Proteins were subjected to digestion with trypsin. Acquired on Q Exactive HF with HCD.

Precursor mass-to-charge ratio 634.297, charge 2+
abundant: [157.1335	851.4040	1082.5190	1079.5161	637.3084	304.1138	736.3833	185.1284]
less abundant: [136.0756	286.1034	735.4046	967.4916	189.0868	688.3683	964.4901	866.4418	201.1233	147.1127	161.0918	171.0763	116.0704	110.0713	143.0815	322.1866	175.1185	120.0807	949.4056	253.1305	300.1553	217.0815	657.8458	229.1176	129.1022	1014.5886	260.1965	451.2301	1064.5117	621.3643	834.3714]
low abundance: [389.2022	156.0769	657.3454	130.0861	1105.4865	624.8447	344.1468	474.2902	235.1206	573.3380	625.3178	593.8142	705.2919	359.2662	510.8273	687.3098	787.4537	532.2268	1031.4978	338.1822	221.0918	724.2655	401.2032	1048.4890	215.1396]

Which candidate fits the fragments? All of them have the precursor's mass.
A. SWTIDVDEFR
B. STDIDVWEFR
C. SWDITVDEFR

Answer: B

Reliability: 90%
Identified fragments: 175.1185 -> y1 | 322.1866 -> y2 | 451.2301 -> y3 | 637.3084 -> y4 | 736.3833 -> y5 | 851.4040 -> y6 | 964.4901 -> y7 | 1079.5161 -> y8 | 189.0868 -> b2 | 304.1138 -> b3 | 532.2268 -> b5 | 834.3714 -> y6-NH3 | 171.0763 -> b2-H2O | 286.1034 -> b3-H2O | 161.0918 -> a2 | 344.1468 -> int. DID | 120.0807 -> immonium F